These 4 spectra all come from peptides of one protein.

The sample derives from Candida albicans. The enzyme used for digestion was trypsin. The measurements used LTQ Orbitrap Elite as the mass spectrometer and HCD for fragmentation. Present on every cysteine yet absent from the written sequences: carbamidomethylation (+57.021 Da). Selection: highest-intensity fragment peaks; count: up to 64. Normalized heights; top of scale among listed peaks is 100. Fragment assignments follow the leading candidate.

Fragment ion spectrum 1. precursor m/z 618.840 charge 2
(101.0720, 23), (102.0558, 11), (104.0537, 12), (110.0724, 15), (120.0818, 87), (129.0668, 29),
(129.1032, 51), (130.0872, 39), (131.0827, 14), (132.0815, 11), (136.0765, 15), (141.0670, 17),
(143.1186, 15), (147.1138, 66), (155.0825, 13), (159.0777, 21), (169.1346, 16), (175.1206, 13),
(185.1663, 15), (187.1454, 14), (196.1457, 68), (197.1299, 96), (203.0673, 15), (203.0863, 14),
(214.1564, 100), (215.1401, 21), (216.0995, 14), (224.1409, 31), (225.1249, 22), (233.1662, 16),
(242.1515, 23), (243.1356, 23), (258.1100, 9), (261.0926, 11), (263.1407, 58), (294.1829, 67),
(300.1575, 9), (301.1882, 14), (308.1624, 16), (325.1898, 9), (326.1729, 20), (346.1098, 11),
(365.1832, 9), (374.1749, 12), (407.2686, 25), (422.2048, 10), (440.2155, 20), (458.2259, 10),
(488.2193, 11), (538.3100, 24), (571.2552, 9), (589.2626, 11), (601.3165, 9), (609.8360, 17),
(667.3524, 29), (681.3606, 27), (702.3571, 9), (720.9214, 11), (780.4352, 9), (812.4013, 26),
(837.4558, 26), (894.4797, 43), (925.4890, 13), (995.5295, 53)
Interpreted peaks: 147.11 y1, 294.18 y2, 407.27 y3, 538.31 y4, 667.35 y5, 780.44 y6, 837.46 y7, 894.48 y8, 995.53 y9, 242.15 b2, 129.10 y1-H2O, 130.09 y1-NH3, 224.14 b2-H2O, 225.12 b2-NH3, 325.19 b3-H2O, 326.17 b3-NH3, 440.22 b5-NH3, 681.36 b7-H2O, 812.40 b8-H2O, 925.49 b9-H2O, 101.07 a1, 214.16 a2, 609.84 parent-H2O^2+, 131.08 internal-TG-CO, 141.07 internal-TG-H2O, 159.08 internal-TG, 187.15 internal-LT-CO, 197.13 internal-LT-H2O, 215.14 internal-LT, 216.10 internal-TGG, 243.14 internal-IE, 261.09 internal-EM, 300.16 internal-GIE, 374.17 internal-IEM, 102.06 immonium E, 104.05 immonium M, 120.08 immonium F
Candidate: QLTGGIEMLFK (99%)

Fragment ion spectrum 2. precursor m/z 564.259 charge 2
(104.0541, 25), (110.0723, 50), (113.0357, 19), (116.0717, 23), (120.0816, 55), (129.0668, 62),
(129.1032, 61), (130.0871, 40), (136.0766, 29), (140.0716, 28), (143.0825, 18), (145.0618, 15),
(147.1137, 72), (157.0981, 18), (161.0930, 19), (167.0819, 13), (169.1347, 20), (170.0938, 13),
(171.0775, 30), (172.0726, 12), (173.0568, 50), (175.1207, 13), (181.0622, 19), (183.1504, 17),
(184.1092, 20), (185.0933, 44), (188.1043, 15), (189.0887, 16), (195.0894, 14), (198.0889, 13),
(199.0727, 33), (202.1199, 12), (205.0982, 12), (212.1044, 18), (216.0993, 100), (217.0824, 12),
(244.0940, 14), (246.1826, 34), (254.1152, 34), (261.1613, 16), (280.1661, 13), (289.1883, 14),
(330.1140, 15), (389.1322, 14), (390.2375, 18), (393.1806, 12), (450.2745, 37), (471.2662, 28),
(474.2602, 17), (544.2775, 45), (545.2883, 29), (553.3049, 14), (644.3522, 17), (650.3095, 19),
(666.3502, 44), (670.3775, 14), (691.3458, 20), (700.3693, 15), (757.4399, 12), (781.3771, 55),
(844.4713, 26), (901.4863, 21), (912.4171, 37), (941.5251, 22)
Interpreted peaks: 147.11 y1, 246.18 y2, 450.27 y4, 666.35 y6, 781.38 y7, 912.42 y8, 216.10 b2, 129.10 y1-H2O, 130.09 y1-NH3, 198.09 b2-H2O, 199.07 b2-NH3, 330.11 b3-NH3, 188.10 a2, 389.13 internal-DTDG, 104.05 immonium M, 120.08 immonium F
Candidate: TNMDTDGFVK (99%)

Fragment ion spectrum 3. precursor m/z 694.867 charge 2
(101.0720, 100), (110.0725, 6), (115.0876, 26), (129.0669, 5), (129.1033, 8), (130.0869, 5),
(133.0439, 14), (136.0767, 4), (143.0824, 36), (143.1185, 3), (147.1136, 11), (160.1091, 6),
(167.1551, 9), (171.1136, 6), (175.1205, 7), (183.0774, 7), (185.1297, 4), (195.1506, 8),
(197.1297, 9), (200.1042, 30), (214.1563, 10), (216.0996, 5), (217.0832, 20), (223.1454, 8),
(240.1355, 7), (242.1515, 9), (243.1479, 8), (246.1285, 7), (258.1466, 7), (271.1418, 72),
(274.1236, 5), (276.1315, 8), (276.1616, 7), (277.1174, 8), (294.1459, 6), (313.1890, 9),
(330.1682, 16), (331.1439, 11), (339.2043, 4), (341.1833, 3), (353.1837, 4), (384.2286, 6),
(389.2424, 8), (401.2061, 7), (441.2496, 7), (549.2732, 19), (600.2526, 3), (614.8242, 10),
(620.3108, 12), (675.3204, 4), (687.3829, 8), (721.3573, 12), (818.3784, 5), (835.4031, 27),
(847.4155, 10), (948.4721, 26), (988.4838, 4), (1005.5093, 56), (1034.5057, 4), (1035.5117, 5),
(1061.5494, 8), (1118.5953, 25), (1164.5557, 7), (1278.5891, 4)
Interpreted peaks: 147.11 y1, 389.24 y3, 549.27 y4, 620.31 y5, 721.36 y6, 835.40 y7, 1005.51 y9, 1118.60 y10, 143.08 b2, 271.14 b3, 384.23 b4, 441.25 b5, 129.10 y1-H2O, 130.09 y1-NH3, 258.15 y2-H2O, 818.38 y7-NH3, 988.48 y9-NH3, 614.82 y11-H2O^2+, 115.09 a2, 243.15 a3, 143.12 internal-LG-CO, 171.11 internal-LG, 200.10 internal-AQ, 214.16 internal-QL-CO, 216.10 internal-NT, 242.15 internal-QL, 246.13 internal-CI-CO, 274.12 internal-CI, 313.19 internal-AQL, 101.07 immonium Q, 133.04 immonium C(cam)
Candidate: AAQLGLNTACIEK (99%)

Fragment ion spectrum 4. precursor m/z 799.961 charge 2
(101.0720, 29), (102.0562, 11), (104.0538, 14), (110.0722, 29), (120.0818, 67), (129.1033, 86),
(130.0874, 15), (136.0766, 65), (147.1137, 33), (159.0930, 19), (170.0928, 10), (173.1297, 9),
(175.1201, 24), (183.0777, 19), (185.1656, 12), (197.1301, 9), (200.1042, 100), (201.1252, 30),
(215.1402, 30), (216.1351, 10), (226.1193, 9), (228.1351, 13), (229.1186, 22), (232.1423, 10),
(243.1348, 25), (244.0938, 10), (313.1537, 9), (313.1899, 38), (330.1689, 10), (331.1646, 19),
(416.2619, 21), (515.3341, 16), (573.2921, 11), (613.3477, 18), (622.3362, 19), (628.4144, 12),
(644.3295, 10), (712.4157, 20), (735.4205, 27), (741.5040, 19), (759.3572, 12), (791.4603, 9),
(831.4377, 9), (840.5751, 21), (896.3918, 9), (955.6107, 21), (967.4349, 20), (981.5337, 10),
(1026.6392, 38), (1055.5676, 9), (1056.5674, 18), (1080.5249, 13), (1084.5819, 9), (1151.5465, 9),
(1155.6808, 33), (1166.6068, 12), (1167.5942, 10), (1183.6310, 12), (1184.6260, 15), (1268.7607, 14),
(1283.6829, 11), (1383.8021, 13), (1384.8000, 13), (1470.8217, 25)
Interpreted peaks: 175.12 y1, 232.14 y2, 416.26 y4, 515.33 y5, 628.41 y6, 741.50 y7, 840.58 y8, 955.61 y9, 1026.64 y10, 1155.68 y11, 1268.76 y12, 1383.80 y13, 1470.82 y14, 216.14 b2, 331.16 b3, 573.29 b5, 644.33 b6, 759.36 b7, 1084.58 b10, 313.15 b3-H2O, 791.46 parent-NH3^2+, 102.06 immonium E, 1384.80 y13 M+1
Candidate: KSDLEADVLLVAIGR (99%)

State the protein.
Dihydrolipoyl dehydrogenase (LPD1, Q59RQ6).

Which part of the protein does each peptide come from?
AAQLGLNTACIEK (44-56), QLTGGIEMLFK (117-127), KSDLEADVLLVAIGR (284-298), TNMDTDGFVK (414-423).

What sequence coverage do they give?
They cover 49 of 491 residues (10%).